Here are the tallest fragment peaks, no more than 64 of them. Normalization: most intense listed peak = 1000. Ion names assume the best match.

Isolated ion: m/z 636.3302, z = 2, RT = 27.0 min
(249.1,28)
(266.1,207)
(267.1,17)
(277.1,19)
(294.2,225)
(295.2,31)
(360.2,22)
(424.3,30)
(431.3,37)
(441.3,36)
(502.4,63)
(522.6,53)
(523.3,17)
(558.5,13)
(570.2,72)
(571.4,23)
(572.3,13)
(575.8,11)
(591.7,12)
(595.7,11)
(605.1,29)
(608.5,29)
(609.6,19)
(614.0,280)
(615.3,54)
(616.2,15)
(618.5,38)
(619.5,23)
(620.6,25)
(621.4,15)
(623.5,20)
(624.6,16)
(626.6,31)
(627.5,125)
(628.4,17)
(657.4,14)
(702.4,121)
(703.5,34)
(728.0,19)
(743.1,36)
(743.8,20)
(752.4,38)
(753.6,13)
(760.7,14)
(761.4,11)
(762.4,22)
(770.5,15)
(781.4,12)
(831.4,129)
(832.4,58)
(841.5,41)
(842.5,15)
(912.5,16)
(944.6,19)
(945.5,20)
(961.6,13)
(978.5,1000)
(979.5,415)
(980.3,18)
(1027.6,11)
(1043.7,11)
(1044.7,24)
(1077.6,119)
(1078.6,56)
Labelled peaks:
ion	m/z
y3	360.2
y4	431.3
y5	502.4
y6	615.3
y7	702.4
y8	831.4
y9	978.5
y10	1077.6
b2	294.2
b3	441.3
b4	570.2
b7	841.5
b3-17	424.3
b6-18	752.4
a2	266.1
parent-18^2	627.5
b4 13C	571.4
y6 13C	616.2
y7 13C	703.5
b6-18 13C	753.6
y8 13C	832.4
b7 13C	842.5
y9 13C	979.5
y10 13C	1078.6
Candidate sequences:
1. H(+57.02)VFESLAANAR (0.70)
2. (+57.02)-HVFESLAANAR (0.20)
Protein match: Imidazoleglycerol-phosphate dehydratase (hisB, P9WML9)
Organism: Mycobacterium tuberculosis

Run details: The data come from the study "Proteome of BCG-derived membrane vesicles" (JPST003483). The biological material was derived from Mycobacterium tuberculosis variant bovis BCG. The sample: strain: BCG; material: membrane vesicles; extract: SDS-PAGE in-gel tryptic digest. Peptides were generated by digestion with trypsin. MS used: LTQ Orbitrap Velos Pro. The fragment scans are low resolution (about ±0.5 m/z).